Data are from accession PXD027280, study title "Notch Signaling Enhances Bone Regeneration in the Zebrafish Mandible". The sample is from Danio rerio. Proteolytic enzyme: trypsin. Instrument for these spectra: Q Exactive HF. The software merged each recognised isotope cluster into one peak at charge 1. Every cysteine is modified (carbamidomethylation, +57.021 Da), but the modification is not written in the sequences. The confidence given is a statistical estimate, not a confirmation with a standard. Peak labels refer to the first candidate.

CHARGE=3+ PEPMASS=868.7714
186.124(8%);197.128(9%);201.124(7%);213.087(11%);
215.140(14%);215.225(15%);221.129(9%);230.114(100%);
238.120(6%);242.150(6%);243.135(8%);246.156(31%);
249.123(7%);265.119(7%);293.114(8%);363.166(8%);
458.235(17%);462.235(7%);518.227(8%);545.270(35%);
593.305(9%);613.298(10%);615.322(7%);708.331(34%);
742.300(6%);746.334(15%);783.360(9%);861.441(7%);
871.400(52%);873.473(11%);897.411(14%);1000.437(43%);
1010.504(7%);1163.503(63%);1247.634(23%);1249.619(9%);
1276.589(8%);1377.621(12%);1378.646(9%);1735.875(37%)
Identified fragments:
y2: 246.156
y4: 458.235
y5: 545.270
y6: 708.331
y7: 871.400
y8: 1000.437
y9: 1163.503
y10: 1276.589
y11: 1377.621
b2: 249.123
b3: 363.166
b4: 462.235
b8: 873.473
a2: 221.129
internal TI-H2O: 197.128
internal VT: 201.124
internal PD: 213.087
internal TI: 215.140
internal LQ: 242.150
internal YE-CO: 265.119
internal YE: 293.114
Match: TFNVGLLQPASVTIYEYYSPDAR
Confidence: almost certain
Could also be: none in contention
Formula: C120H178N28O37
Calculated mass: 2603.2908 Da
Bond coverage: 13 of 22
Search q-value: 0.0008
Species: Danio rerio
Precursor neutral mass: 2603.292 Da
Order not shown by the fragments: T1-F2, G5-Q8, P9-V12, P20-D21, A22-R23